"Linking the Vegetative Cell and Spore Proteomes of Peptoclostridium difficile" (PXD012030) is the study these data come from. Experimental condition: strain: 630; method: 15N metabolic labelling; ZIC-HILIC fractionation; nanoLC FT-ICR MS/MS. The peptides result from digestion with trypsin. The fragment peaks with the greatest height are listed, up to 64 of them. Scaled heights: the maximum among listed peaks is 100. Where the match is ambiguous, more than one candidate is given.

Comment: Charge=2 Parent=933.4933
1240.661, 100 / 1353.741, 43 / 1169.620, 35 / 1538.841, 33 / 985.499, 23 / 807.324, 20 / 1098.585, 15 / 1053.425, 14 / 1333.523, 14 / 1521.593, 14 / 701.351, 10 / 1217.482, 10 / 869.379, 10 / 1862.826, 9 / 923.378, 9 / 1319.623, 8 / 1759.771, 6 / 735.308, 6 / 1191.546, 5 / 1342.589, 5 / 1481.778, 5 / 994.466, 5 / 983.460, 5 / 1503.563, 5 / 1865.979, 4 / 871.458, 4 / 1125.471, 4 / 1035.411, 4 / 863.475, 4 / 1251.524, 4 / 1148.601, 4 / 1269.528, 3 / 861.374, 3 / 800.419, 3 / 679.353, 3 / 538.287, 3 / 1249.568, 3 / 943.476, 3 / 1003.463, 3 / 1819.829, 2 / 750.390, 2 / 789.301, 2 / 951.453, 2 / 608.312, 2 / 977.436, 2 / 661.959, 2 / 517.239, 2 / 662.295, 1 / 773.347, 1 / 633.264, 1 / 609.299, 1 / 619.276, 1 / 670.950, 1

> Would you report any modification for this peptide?
No modification to report.

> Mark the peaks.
[(538.287, "y4"), (608.312, "b7-18"), (609.299, "b7-17"), (679.353, "b8-18"), (701.351, "y5"), (750.390, "b9-18"), (800.419, "y6"), (863.475, "b10-18"), (871.458, "y7"), (985.499, "y8"), (1098.585, "y9"), (1148.601, "b13-17"), (1169.620, "y10"), (1240.661, "y11"), (1353.741, "y12"), (1865.979, "precursor")]

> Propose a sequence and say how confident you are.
{"AAGQGQIAALNAVYYLDK": "confident"}

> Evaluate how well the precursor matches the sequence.
A theoretical m/z of 933.4914 puts the error at +2.0 ppm.

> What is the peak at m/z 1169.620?
The ion y10 accounts for m/z 1169.620: the last 10 residues (ALNAVYYLDK), charge 1+.